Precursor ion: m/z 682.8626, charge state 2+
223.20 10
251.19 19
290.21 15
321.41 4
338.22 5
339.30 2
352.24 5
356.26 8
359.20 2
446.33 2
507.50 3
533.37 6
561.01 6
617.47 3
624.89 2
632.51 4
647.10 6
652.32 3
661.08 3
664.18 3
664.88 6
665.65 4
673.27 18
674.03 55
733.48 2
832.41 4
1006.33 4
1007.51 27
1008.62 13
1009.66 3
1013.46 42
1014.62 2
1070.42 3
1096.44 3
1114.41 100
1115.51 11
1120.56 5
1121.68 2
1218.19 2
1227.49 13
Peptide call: HITPNAVVSSPDK 99%
PTMs: none; Molecular formula: C59H97N17O20; Theoretical neutral mass: 1363.7096 Da; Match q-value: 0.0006; Observed mass: 1363.711 Da
Peak labels: {"y3": 359.20, "y4": 446.33, "y5": 533.37, "y10": 1013.46, "y10^2+": 507.50, "y11": 1114.41, "y12": 1227.49, "b2": 251.19, "b3": 352.24, "b7": 733.48, "b8": 832.41, "b10": 1006.33, "y11-H2O": 1096.44, "a2": 223.20, "p-H2O^2+": 674.03, "y10 M+1": 1014.62, "y11 M+1": 1115.51}

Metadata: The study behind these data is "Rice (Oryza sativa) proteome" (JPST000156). Sample source (organism): Oryza sativa. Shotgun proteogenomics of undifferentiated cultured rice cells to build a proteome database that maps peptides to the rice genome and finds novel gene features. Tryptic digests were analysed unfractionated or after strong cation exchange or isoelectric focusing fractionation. Sample conditions: material: undifferentiated cultured cells; extract: tryptic digest; fraction: IEF fraction 4. Peptides were produced with trypsin as the protease. Mass spectrometer: LTQ Orbitrap. Fragment masses are of low resolution, good to about 0.5 m/z.